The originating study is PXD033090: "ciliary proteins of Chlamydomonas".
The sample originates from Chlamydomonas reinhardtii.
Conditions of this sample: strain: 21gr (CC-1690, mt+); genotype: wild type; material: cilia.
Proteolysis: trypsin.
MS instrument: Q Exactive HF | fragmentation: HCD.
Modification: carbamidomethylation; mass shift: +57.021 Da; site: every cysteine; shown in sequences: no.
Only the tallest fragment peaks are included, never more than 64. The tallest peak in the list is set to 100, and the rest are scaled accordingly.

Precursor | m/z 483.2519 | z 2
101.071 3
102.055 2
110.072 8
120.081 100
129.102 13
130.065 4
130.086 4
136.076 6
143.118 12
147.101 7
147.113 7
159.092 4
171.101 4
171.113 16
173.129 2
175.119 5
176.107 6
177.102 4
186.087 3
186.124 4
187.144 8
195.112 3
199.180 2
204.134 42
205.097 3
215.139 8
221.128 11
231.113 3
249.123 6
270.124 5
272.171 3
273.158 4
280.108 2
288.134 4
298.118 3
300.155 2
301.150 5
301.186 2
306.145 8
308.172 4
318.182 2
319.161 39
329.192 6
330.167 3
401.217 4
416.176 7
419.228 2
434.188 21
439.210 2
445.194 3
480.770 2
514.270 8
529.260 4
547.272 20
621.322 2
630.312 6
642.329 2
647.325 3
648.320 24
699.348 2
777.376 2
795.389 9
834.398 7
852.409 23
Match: LGFTLDN[Deamidated]GK
Assignment confidence: 99%
Modifications: deamidation on N7
Chemical formula: C43H68N10O15
Monoisotopic mass: 964.4866 Da
Error: +2.8 ppm
Share of listed intensity explained: 79%
Observed mass: 964.489 Da
Residues whose order the peaks leave open: none
Interpreted peaks: 147.11 = y1 +K, 204.13 = y2 +G, 319.16 = y3 +N[Deamidated], 434.19 = y4 +D, 547.27 = y5 +L, 648.32 = y6 +T, 795.39 = y7 +F, 852.41 = y8 +G, 171.11 = b2 +LG, 318.18 = b3 +F, 419.23 = b4 +T, 129.10 = y1-H2O, 130.09 = y1-NH3, 186.12 = y2-H2O, 301.15 = y3-H2O, 416.18 = y4-H2O, 529.26 = y5-H2O, 630.31 = y6-H2O, 777.38 = y7-H2O, 834.40 = y8-H2O, 401.22 = b4-H2O, 143.12 = a2, 177.10 = internal GF-CO, 187.14 = internal TL-CO, 205.10 = internal GF, 215.14 = internal TL, 221.13 = internal FT-CO, 231.11 = internal FT-H2O, 249.12 = internal FT, 288.13 = internal GFT-H2O, 306.15 = internal GFT, 330.17 = internal TLD, 445.19 = internal TLDN[Deamidated], 120.08 = F immonium